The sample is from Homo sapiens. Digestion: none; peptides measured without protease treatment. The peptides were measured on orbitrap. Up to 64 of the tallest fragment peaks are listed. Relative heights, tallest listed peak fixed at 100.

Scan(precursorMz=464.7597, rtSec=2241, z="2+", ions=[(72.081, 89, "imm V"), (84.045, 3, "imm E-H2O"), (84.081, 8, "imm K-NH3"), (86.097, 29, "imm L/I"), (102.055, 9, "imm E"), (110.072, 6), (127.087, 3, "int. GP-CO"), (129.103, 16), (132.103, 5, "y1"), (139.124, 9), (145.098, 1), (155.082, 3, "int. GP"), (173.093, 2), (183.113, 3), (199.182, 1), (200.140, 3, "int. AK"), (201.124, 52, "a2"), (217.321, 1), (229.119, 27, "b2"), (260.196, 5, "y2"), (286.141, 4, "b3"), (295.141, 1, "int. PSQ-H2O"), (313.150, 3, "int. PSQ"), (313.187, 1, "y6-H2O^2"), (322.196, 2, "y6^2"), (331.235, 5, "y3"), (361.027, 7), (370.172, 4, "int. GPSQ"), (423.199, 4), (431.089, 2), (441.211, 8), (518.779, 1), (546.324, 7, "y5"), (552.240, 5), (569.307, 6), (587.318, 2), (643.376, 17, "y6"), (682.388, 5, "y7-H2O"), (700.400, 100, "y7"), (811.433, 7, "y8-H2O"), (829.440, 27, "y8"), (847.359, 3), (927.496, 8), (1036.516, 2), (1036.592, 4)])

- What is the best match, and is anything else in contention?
  VEGPSQAKI (high)

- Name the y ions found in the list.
  y1, y2, y3, y5, y6, y7 and y8.

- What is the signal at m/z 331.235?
  The peak at m/z 331.235 is assigned to y3, which represents the last 3 residues (AKI), charge 1+.